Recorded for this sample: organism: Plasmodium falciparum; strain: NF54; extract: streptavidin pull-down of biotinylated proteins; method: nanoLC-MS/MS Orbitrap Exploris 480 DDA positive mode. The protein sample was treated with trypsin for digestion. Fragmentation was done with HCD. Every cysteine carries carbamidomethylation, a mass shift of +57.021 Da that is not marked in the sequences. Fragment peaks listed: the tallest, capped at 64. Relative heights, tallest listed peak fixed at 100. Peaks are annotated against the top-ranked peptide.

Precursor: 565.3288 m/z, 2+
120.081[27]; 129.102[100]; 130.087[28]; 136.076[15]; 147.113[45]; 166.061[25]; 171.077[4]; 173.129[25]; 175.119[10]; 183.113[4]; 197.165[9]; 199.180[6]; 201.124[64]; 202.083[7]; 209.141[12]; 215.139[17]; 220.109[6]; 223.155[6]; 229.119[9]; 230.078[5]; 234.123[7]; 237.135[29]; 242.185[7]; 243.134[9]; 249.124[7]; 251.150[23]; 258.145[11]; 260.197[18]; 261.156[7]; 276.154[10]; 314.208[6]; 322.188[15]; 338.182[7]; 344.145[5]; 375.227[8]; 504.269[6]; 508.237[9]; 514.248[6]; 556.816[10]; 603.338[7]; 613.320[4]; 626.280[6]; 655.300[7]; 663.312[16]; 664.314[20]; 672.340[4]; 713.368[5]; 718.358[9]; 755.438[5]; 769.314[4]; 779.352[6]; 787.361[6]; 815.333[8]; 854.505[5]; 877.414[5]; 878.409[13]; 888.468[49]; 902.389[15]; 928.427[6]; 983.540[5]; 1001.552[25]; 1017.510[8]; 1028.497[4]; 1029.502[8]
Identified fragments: 147.11 -> y1 +K, 276.15 -> y2 +E, 375.23 -> y3 +V, 504.27 -> y4 +E, 603.34 -> y5 +V, 718.36 -> y6 +D, 888.47 -> y8 +GI, 1001.55 -> y9 +L, 242.19 -> b2 +KL, 755.44 -> b7, 854.51 -> b8 +V, 983.54 -> b9 +E, 129.10 -> y1-H2O, 130.09 -> y1-NH3, 258.15 -> y2-H2O, 556.82 -> precursor-NH3^2+, 344.15 -> DVE internal
Sequence: KLGIDVEVEK - 0.99
Modified residues: none | Precursor mass error: +3.5 ppm | Explained intensity: 38% | Cleavages seen: 8 of 9 | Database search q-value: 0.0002 | Stretches of unproven order: G3-I4